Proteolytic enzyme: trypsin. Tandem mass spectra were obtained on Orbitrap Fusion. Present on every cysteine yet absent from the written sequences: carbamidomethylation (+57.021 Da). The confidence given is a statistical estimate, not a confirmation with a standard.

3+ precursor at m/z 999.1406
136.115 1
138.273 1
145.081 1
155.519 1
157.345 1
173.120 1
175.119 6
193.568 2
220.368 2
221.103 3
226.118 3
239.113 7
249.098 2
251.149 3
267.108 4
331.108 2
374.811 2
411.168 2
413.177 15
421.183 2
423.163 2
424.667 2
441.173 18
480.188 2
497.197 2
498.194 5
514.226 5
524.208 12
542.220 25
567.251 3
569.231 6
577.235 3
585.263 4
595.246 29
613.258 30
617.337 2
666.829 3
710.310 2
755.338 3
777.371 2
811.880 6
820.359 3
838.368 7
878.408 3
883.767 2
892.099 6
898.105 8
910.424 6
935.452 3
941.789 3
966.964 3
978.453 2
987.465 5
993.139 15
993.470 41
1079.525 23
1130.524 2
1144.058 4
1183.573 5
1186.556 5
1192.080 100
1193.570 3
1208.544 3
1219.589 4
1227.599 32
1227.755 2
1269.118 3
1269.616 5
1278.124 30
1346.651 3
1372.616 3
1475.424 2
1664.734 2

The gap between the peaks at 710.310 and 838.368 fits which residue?
For a gap of 128.058, the match is glutamine (Q), with residue mass 128.059.

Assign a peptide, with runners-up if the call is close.
SSEHTAPQPQLRPQTEGSWTCGGTAGVR 0.99

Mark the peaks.
1192.08 (y22(2+)), 993.47 (p-NH3(3+)), 1227.60 (y23(2+)), 1278.12 (y24(2+)), 613.26 (b6), 595.25 (b6-H2O), 542.22 (b5), 1079.53 (y20(2+)), 441.17 (b4), 993.14 (p-H2O(3+)), 413.18 (a4), 524.21 (b5-H2O), 898.11 (y25(3+)), 239.11 (internal HT), 838.37 (b8), 910.42 (y17(2+)), 175.12 (y1), 1269.62 (y24-NH3(2+)), 1183.57 (y22-NH3(2+)), 514.23 (a5), 267.11 (internal EH), 585.26 (a6), 1346.65 (y25(2+)), 221.10 (internal HT-H2O), 1208.54 (y12), 820.36 (b8-H2O), 1269.12 (y24-H2O(2+)), 226.12 (internal PQ), 966.96 (y18(2+)), 878.41 (y9), 666.83 (b12(2+)), 777.37 (y8), 249.10 (internal EH-H2O), 710.31 (b7), 617.34 (y7), 423.16 (b4-H2O)